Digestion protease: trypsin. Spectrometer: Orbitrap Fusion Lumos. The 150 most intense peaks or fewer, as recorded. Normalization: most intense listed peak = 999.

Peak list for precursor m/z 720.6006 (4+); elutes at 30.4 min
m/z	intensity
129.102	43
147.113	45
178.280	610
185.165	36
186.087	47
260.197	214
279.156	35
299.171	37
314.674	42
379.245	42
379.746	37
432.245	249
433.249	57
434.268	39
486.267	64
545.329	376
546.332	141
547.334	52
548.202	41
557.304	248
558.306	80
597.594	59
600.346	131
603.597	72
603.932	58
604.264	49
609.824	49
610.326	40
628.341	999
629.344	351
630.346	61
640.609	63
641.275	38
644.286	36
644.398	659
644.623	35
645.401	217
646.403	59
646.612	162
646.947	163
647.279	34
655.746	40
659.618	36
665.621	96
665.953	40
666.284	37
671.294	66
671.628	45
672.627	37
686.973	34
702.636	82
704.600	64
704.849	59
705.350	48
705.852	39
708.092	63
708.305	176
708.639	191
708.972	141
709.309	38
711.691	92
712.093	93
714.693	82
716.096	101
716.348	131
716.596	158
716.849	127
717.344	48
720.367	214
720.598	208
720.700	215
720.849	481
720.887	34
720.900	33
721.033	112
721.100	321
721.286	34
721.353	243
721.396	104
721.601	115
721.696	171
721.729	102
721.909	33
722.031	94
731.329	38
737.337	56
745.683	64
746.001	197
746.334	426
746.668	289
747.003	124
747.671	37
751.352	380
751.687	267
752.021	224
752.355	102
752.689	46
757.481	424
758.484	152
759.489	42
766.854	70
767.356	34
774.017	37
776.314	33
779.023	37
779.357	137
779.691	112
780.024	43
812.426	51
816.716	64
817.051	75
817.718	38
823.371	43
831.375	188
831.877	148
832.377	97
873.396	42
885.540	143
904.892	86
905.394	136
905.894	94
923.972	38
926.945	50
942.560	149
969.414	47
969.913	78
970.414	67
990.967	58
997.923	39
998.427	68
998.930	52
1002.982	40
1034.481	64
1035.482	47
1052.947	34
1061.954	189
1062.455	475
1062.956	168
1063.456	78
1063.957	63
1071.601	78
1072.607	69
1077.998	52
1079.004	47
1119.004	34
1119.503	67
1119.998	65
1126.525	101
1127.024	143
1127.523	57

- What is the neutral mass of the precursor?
  2878.373 Da; that is (m/z − 1.00728) times 4.

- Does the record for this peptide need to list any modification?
  Yes. Modification entry: oxidation on M11 and oxidation on M16.

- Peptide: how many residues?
  It has 26 residues.

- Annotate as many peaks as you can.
  y1-H2O (129.102) | y1 (147.113) | internal GQ (186.087) | y2 (260.197) | b5^2+ (279.156) | internal GQI (299.171) | b6^2+ (314.674) | y7^2+ (379.245) | y7^2+ 13C (379.746) | y4 (432.245) | y4 13C (433.249) | y8-H2O^2+ (434.268) | b4 (486.267) | y5 (545.329) | y5 13C (546.332) | y5 13C2 (547.334) | internal PSSEM(ox) (548.202) | b5 (557.304) | b5 13C (558.306) | a6 (600.346) | b16^3+ (603.597) | b16^3+ 13C (603.932) | b16^3+ 13C2 (604.264) | y11^2+ (609.824) | y11^2+ 13C (610.326) | b6 (628.341) | b6 13C (629.344) | b6 13C2 (630.346) | y6 (644.398) | y6 13C (645.401) | y6 13C2 (646.403) | b17^3+ (646.612) | b17^3+ 13C (646.947) | b17^3+ 13C2 (647.279) | b18^3+ (665.621) | b18^3+ 13C (665.953) | b18^3+ 13C2 (666.284) | precursor-CH4SO^4+ (704.600) | precursor-CH4SO^4+ 13C (704.849) | b19^3+ (708.305) | b19^3+ 13C (708.639) | b19^3+ 13C2 (708.972) | b19^3+ 13C3 (709.309) | precursor-H2O^4+ (716.096) | precursor-NH3^4+ (716.348) | precursor-NH3^4+ 13C (716.596) | precursor-NH3^4+ 13C2 (716.849) | precursor^4+ (720.598) | precursor^4+ 13C (720.849) | b20^3+ (746.001) | b20^3+ 13C (746.334) | b20^3+ 13C2 (746.668) | b20^3+ 13C3 (747.003) | y20^3+ (751.352) | y20^3+ 13C (751.687) | y20^3+ 13C2 (752.021) | y20^3+ 13C3 (752.355) | y7 (757.481) | y7 13C (758.484) | y7 13C2 (759.489) | b14^2+ (766.854) | b14^2+ 13C (767.356) | b21^3+ (779.023) | b8 (812.426) | b22^3+ (816.716) | b22^3+ 13C (817.051) | b15^2+ (831.375) | b15^2+ 13C (831.877) | b15^2+ 13C2 (832.377) | y8 (885.540) | b16^2+ (904.892) | b16^2+ 13C (905.394) | b16^2+ 13C2 (905.894) | y9 (942.560) | b17^2+ (969.414) | b17^2+ 13C (969.913) | b17^2+ 13C2 (970.414) | y17^2+ (990.967) | b18^2+ (997.923) | b18^2+ 13C (998.427) | b18^2+ 13C2 (998.930) | y18^2+ (1034.481) | b19-H2O^2+ (1052.947) | b19^2+ (1061.954) | b19^2+ 13C (1062.455) | b19^2+ 13C2 (1062.956) | b19^2+ 13C3 (1063.456) | y10 (1071.601) | y10 13C (1072.607) | y19^2+ (1077.998) | y20^2+ (1126.525) | y20^2+ 13C (1127.024) | y20^2+ 13C2 (1127.523)

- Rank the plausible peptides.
  1. RSEIAAPSSEM(ox)KNDEM(ox)EGQIVIGDLK 99%

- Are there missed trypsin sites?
  2; cleavage was missed after R1 and K12.

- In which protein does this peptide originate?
  Alkaline phosphatase synthesis transcriptional regulatory protein PhoP (phoP, P13792), residues 120 to 145.

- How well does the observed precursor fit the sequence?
  Error in ppm: +1.5 (calculated m/z 720.5995).

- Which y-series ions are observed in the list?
  y1, y2, y4, y5, y6, y7, y8, y9, y10, y11, y17, y18, y19 and y20.